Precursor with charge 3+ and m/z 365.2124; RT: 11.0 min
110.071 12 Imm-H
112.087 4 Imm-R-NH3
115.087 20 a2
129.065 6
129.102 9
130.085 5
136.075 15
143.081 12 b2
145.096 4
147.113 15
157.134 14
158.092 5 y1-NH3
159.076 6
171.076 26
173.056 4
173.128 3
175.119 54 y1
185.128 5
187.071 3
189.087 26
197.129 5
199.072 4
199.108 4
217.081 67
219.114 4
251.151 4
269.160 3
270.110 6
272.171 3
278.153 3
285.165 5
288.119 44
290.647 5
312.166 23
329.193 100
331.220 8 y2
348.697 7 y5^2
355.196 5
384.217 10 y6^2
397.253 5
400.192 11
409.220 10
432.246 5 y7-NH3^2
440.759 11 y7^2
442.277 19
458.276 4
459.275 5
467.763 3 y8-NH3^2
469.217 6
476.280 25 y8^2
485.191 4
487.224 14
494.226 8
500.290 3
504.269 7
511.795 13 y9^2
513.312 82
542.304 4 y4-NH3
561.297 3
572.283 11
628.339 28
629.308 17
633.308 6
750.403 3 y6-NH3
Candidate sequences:
* AAALAHLDRR | confident
Monoisotopic mass: 1092.6152 Da
Error: +0.1 ppm
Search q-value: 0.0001
Observed mass: 1092.615 Da

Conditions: Sample: Bos taurus. Protein digestion was performed with trypsin. These are HCD spectra acquired on Q Exactive HF.